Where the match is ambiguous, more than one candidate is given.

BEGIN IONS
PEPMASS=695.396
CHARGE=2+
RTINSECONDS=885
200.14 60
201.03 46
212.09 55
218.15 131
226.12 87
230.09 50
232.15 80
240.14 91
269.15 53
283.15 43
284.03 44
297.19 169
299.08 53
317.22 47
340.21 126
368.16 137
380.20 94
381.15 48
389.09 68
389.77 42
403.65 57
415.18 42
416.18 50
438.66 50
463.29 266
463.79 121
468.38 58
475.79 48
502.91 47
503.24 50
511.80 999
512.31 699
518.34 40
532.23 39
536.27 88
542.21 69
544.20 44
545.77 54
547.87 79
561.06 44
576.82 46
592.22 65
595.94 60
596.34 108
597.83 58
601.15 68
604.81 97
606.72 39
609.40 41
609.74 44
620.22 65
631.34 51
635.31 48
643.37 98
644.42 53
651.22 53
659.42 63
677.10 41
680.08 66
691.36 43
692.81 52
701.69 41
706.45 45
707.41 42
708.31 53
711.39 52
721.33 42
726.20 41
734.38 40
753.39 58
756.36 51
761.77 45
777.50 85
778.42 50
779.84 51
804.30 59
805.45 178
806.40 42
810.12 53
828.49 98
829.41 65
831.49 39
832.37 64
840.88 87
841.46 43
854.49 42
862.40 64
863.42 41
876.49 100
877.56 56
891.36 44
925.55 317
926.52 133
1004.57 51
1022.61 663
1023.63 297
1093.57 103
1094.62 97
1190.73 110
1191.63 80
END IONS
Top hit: GAAPAPPGKTGPAVAK 99%
Modified residues: none
Elemental formula: C62H104N18O18
Theoretical neutral mass: 1388.7776 Da
Matched intensity: 45%
Bonds covered: 8 of 15
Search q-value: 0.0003
Source protein: Treacle protein (TCOF1, Q13428)
Protein positions: 385-400
Order not fixed by the main ion series: G1-A3, G8-K9, T10-A13, A15-K16
Fragment ions: 218.15 [y2] | 269.15 [a4] | 297.19 [b4] | 317.22 [y3] | 340.21 [a5] | 368.16 [b5] | 463.29 [y10++] | 511.80 [y11++] | 544.20 [b7-H2O] | 596.34 [y13++] | 643.37 [y7] | 644.42 [y7 13C] | 828.49 [y9] | 829.41 [y9 13C] | 831.49 [b10-NH3] | 925.55 [y10] | 926.52 [y10 13C] | 1004.57 [y11-H2O] | 1022.61 [y11] | 1023.63 [y11 13C] | 1093.57 [y12] | 1190.73 [y13] | 1191.63 [y13 13C]

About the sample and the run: The analysed material came from Homo sapiens. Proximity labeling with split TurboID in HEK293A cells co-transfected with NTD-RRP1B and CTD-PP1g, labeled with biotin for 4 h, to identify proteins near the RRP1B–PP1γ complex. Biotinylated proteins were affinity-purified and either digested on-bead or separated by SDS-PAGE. Streptavidin-agarose affinity purification of biotinylated proteins from one 15 cm dish; on-bead tryptic digestion; LC-MS/MS on LTQ Orbitrap with 45 or 60 min gradients; MaxQuant analysis. enzyme=trypsin. Setup: LTQ Orbitrap, HCD. Low-resolution MS/MS; allow 0.5 m/z on fragment masses.